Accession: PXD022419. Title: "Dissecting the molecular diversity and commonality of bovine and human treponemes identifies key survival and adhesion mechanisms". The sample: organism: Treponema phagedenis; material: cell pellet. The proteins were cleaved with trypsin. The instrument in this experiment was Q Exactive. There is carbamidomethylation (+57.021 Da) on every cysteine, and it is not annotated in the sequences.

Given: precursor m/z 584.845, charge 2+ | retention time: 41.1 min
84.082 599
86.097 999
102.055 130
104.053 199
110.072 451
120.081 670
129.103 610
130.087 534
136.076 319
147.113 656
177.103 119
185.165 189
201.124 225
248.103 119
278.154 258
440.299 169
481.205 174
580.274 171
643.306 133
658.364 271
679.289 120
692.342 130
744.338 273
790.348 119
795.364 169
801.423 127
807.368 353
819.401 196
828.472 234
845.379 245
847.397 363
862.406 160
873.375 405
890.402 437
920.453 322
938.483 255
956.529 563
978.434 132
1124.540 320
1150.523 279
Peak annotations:
* 658.364 = y(6)+
* 828.472 = y(8)+
* 956.529 = y(10)+
* 185.165 = a(2)+
* 86.097 = imm(L/I)
Best match: VLGAGLGQNIAR
Est. probability: 65%
Other contenders: nothing close
Observed mass: 1167.675 Da